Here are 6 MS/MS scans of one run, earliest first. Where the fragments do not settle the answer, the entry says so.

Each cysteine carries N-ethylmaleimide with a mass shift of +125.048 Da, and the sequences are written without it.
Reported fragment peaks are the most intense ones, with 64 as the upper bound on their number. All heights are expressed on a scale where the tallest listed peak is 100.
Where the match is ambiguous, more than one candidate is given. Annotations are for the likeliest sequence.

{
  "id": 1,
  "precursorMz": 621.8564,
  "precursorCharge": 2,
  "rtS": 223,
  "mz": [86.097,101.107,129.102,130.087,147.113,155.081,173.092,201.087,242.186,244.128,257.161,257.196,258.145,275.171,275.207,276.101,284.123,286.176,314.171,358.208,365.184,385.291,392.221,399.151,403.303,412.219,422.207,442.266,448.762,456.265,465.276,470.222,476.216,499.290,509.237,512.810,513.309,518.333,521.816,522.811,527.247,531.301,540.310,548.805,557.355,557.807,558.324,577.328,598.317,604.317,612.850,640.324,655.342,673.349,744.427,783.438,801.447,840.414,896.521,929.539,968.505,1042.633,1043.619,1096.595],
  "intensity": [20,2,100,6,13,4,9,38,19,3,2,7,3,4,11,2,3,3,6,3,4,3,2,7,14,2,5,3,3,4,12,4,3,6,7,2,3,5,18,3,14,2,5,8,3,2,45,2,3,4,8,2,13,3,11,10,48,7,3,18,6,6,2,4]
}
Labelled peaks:
147.11	y1
557.81	y10 2+
258.15	b2
470.22	b4
527.25	b5
640.32	b6
1096.60	b10
548.81	b10 2+
129.10	y1-H2O
130.09	y1-NH3
242.19	y2-H2O
509.24	b5-H2O
101.11	a1
612.85	parent-H2O 2+
86.10	immonium L/I
Interpretation: KEPDGIPFVLK
Confidence: possible
Measured neutral mass: 1241.698 Da

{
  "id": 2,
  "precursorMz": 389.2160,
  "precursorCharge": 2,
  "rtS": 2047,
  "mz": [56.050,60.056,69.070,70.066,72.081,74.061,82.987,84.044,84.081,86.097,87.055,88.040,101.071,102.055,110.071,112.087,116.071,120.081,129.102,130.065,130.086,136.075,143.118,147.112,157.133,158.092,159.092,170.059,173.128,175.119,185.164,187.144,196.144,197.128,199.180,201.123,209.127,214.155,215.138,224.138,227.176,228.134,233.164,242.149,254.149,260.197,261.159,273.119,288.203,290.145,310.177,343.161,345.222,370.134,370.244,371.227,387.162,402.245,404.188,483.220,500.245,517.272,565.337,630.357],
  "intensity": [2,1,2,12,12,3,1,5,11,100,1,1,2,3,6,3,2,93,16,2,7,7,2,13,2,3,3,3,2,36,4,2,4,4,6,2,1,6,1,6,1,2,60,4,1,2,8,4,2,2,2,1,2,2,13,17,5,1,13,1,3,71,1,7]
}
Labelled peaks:
147.11	y1
261.16	y2
630.36	y6
290.15	b3
404.19	b4
517.27	b5
129.10	y1-H2O
130.09	y1-NH3
387.16	b4-NH3
500.25	b5-NH3
228.13	internal-NI
84.08	immonium K-NH3
86.10	immonium L/I
87.06	immonium N
120.08	immonium F
Interpretation: FAANINK
Confidence: unlikely
Measured neutral mass: 776.417 Da

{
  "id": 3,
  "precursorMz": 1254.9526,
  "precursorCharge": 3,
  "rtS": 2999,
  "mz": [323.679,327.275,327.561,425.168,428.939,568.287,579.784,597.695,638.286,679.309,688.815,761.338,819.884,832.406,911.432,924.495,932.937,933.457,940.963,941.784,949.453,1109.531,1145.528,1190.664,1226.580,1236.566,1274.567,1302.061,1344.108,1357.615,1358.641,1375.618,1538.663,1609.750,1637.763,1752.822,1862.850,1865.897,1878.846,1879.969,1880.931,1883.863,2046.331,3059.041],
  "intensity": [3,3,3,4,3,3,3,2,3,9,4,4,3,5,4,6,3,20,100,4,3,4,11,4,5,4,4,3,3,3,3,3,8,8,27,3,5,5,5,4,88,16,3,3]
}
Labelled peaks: none made
Interpretation: not identified
Measured neutral mass: 3761.836 Da

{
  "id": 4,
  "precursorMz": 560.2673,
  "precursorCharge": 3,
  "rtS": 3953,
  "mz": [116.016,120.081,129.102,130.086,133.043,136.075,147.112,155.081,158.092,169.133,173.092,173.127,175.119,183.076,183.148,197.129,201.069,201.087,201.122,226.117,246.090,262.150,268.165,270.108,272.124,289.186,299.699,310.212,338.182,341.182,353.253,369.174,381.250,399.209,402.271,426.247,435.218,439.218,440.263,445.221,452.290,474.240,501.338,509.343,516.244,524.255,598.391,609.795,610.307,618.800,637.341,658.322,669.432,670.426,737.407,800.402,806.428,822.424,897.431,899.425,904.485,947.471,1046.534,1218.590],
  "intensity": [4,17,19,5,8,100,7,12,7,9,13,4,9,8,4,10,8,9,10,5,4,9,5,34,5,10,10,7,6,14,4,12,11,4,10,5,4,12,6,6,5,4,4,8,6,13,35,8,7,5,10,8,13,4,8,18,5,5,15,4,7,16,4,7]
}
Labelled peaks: none made
Interpretation: unknown
Measured neutral mass: 1677.780 Da

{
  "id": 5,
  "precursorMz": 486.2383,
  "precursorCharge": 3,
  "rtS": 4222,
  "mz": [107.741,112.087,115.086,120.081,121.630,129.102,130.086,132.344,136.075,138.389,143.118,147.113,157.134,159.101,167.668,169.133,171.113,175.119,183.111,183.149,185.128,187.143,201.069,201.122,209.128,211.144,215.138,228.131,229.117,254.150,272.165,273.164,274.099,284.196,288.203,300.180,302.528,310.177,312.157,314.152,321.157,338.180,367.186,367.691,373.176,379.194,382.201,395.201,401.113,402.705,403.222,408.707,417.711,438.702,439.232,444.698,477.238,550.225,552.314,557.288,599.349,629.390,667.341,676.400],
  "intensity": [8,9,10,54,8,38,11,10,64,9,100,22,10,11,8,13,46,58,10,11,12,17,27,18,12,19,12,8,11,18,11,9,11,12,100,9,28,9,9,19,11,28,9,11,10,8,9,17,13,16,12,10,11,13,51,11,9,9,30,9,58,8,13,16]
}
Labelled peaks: none made
Interpretation: no reliable match
Measured neutral mass: 1455.693 Da

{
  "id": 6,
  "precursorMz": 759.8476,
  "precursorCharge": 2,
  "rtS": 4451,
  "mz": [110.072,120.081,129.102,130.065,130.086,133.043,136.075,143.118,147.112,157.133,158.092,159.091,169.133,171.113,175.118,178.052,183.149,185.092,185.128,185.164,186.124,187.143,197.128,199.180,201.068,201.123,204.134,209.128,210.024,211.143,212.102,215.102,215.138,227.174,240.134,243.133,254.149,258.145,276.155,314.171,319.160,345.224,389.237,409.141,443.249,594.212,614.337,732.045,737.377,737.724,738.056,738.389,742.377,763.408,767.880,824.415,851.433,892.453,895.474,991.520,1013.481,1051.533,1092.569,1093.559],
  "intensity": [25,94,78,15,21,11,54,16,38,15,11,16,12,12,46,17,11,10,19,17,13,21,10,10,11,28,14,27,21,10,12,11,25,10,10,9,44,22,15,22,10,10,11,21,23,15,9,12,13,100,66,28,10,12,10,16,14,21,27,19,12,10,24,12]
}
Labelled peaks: none made
Interpretation: no peptide assigned
Measured neutral mass: 1517.681 Da

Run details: The sample material stems from Rattus norvegicus. Sample conditions: material: cardiac mitochondria; treatment: ex vivo ischemia-reperfusion; medium: hyperglycemic Krebs-Henseleit buffer. The proteins had been digested by trypsin. For these measurements the instrument was Q Exactive HF.